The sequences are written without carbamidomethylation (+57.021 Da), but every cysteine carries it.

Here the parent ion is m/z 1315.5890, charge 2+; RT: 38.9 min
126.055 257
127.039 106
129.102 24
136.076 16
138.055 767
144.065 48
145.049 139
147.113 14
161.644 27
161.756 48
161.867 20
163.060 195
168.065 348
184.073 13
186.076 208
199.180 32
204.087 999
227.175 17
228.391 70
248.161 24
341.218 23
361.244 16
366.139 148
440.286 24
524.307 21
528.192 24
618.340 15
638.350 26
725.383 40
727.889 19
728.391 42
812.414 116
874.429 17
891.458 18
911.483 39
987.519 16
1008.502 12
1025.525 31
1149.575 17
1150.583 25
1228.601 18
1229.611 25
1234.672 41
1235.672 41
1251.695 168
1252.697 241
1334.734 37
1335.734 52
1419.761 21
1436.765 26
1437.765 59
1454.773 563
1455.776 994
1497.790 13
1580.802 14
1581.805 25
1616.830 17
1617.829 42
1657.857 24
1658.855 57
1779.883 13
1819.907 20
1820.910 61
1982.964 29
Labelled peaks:
147.11 y(1)+
248.16 y(2)+
361.24 y(3)+
524.31 y(4)+
638.35 y(5)+
725.38 y(6)+
812.41 y(7)+
911.48 y(8)+
1025.53 y(9)+
227.18 b(2)+
341.22 b(3)+
440.29 b(4)+
728.39 b(7)+
891.46 b(8)+
129.10 y(1)-H2O+
1008.50 y(9)-NH3+
874.43 b(8)-NH3+
987.52 b(9)-NH3+
199.18 a(2)+
138.06 HexNAc fragment
144.07 HexNAc fragment
168.07 HexNAc-2H2O
186.08 HexNAc-H2O
204.09 HexNAc
366.14 HexHexNAc
528.19 Hex2HexNAc
727.89 Y1++
1251.70 Y0+
1454.77 Y1+
1657.86 Y2+
1819.91 Y3+
136.08 imm. Y
1252.70 Y0+ isotope
1455.78 Y1+ isotope
Match: LLN(HexNAc2Hex6)VSSNYLTK - high
Modified residues: an N-glycan of composition HexNAc2Hex6 on N3
Theoretical neutral mass: 2629.1627 Da
Precursor mass error: +0.3 ppm
Bond coverage: 9 of 10

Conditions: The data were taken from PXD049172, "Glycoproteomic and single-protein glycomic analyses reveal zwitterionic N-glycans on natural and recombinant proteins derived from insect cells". Species listed for the study: Spodoptera frugiperda and Trichoplusia ni. Sf9 cells grown 4 days in plain IPL-41 medium, lysed in urea, reduced, alkylated and trypsin-digested; C18-SPE cleanup, then IP-HILIC (TSK-Amide 80) glycopeptide fractionation; data-dependent nanoLC-ESI-MS/MS on an Orbitrap Exploris 480. The sample: strain: Sf9; material: whole cell lysate; medium: IPL-41 medium without additives; time: 4 days; extract: tryptic glycopeptides, IP-HILIC enriched; fraction: IP-HILIC fraction 35. Proteolytic enzyme: trypsin. Instrument for these spectra: Orbitrap Exploris 480.